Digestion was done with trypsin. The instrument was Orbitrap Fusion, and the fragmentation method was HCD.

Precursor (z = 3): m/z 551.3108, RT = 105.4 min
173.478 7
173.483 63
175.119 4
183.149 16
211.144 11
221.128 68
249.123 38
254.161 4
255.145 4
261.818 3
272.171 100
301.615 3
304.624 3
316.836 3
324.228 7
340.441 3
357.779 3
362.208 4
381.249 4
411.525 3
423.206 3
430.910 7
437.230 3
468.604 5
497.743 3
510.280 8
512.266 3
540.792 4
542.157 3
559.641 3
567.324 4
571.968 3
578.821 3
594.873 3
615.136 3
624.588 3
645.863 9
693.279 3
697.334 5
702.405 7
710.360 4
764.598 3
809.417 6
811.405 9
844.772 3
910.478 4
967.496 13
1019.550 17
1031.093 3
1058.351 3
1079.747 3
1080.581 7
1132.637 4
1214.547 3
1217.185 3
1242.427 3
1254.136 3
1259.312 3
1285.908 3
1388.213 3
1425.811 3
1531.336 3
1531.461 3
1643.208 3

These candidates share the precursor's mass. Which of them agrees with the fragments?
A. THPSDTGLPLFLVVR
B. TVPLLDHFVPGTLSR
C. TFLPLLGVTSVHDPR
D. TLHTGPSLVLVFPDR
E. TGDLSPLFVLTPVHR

C, TFLPLLGVTSVHDPR. Matched b and y ion counts: 2 for A, 1 for B, 12 for C, 1 for D and 1 for E.

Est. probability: 99%
What each peak is:
* 175.119 = y1
* 183.149 = internal LP-CO
* 211.144 = internal LP
* 221.128 = a2
* 249.123 = b2
* 254.161 = y2-H2O
* 255.145 = y2-NH3
* 272.171 = y2
* 324.228 = internal LPL
* 362.208 = b3
* 381.249 = internal PLLG
* 430.910 = y12³⁺
* 468.604 = y13³⁺
* 540.792 = y10²⁺
* 645.863 = y12²⁺
* 702.405 = y13²⁺
* 710.360 = y6
* 811.405 = y7
* 910.478 = y8
* 967.496 = y9
* 1080.581 = y10